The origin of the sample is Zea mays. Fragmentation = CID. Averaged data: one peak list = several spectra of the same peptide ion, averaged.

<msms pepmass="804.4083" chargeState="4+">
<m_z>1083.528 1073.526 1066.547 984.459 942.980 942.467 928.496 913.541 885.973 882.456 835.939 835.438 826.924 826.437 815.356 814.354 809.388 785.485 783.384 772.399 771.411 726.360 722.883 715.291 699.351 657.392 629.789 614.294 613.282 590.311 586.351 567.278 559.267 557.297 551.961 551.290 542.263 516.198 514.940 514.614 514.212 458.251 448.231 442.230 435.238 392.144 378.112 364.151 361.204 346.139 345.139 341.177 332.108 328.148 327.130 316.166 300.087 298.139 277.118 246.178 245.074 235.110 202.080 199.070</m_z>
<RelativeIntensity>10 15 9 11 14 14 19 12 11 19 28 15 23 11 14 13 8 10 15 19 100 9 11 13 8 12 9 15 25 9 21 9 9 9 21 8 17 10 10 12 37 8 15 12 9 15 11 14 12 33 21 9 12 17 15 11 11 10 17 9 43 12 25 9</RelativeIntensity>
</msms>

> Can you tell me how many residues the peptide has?
Residue count: 31.

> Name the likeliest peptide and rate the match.
SNPETGEVIGVFESVQPSDTDLGAKAPKDVK
Posterior probability: 0.99

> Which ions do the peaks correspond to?
246.18 = y2 +VK, 361.20 = y3 +D, 586.35 = y5 +PK, 657.39 = y6 +A, 785.49 = y7 +K, 913.54 = y9 +GA, 722.88 = y14²⁺, 771.41 = y15²⁺ +P, 514.61 = y15³⁺, 835.44 = y16²⁺ +Q, 557.30 = y16³⁺, 590.31 = y17³⁺ +V, 928.50 = y18²⁺ +S, 1066.55 = y20²⁺ +FE, 202.08 = b2 +SN, 715.29 = b7, 814.35 = b8 +V, 984.46 = b10 +IG, 1083.53 = b11 +V, 826.44 = y16-H2O²⁺, 826.92 = y16-NH3²⁺, 328.15 = PET internal, 332.11 = DTD internal, 341.18 = PKD internal, 346.14 = FES-H2O internal, 364.15 = FES internal, 514.21 = PETGE internal, 516.20 = PSDTD internal, 613.28 = PETGEV internal, 514.94 = y15³⁺ isotope, 614.29 = PETGEV internal isotope, 815.36 = b8 isotope, 835.94 = y16²⁺ isotope

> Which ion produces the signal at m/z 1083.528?
m/z: 1083.528 | Ion: b11 | Description: the first 11 residues (SNPETGEVIGV), charge 1+

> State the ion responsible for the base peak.
The annotation at m/z 771.411 is y15²⁺, which stands for the last 15 residues (PSDTDLGAKAPKDVK), charge 2+.